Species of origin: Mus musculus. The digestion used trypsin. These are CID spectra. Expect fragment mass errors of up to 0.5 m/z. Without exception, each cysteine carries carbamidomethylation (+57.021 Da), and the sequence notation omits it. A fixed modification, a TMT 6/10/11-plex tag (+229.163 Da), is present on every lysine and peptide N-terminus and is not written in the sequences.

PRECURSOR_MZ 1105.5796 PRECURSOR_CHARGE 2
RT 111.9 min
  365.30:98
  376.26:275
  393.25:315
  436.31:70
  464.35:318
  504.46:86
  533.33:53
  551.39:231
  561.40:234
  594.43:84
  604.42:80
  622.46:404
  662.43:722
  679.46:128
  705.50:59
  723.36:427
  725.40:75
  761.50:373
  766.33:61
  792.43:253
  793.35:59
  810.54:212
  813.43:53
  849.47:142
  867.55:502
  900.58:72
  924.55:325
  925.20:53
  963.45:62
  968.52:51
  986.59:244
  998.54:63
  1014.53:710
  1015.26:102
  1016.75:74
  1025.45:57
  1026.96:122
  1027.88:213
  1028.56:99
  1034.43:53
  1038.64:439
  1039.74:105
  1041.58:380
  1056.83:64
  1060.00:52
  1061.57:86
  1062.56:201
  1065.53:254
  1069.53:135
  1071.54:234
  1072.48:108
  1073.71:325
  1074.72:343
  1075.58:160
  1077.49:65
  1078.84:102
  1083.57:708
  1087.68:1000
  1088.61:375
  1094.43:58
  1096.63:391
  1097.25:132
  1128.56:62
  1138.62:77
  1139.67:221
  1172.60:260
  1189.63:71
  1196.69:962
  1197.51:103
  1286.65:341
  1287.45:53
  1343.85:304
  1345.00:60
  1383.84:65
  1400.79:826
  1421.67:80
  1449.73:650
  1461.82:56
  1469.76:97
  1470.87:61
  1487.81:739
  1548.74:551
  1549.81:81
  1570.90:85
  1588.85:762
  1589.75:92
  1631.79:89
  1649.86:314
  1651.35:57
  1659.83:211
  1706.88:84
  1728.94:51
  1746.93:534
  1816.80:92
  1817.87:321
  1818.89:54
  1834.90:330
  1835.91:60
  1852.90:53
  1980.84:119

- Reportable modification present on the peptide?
  Nope.

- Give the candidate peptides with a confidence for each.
  1) YASATSGFGTNYVTGQK (confidence 99%)

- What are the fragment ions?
  * 376.26 = y1
* 504.46 = y2
* 561.40 = y3
* 662.43 = y4
* 761.50 = y5
* 924.55 = y6
* 1038.64 = y7
* 1139.67 = y8
* 1196.69 = y9
* 1343.85 = y10
* 1400.79 = y11
* 1487.81 = y12
* 1588.85 = y13
* 1659.83 = y14
* 1746.93 = y15
* 1817.87 = y16
* 393.25 = b1
* 464.35 = b2
* 551.39 = b3
* 622.46 = b4
* 723.36 = b5
* 810.54 = b6
* 867.55 = b7
* 1014.53 = b8
* 1071.54 = b9
* 1172.60 = b10
* 1286.65 = b11
* 1449.73 = b12
* 1548.74 = b13
* 1649.86 = b14
* 1706.88 = b15
* 1834.90 = b16
* 1383.84 = y11-NH3
* 1469.76 = y12-H2O
* 1570.90 = y13-H2O
* 1728.94 = y15-H2O
* 900.58 = y16-H2O++
* 533.33 = b3-H2O
* 604.42 = b4-H2O
* 705.50 = b5-H2O
* 792.43 = b6-H2O
* 849.47 = b7-H2O
* 1631.79 = b14-H2O
* 1816.80 = b16-H2O
* 365.30 = a1
* 436.31 = a2
* 594.43 = a4
* 986.59 = a8
* 1421.67 = a12
* 1096.63 = prec-H2O++
* 793.35 = b6-H2O isotope
* 1039.74 = y7 isotope
* 1072.48 = b9 isotope
* 1197.51 = y9 isotope
* 1287.45 = b11 isotope
* 1345.00 = y10 isotope
* 1470.87 = y12-H2O isotope
* 1549.81 = b13 isotope
* 1589.75 = y13 isotope
* 1818.89 = y16 isotope
* 1835.91 = b16 isotope

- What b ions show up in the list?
  b1, b2, b3, b4, b5, b6, b7, b8, b9, b10, b11, b12, b13, b14, b15 and b16.

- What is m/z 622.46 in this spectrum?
  Peak m/z 622.46 -> b4: the first 4 residues (YASA), charge 1+.

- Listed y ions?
  y1, y2, y3, y4, y5, y6, y7, y8, y9, y10, y11, y12, y13, y14, y15 and y16.

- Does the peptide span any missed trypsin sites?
  None present.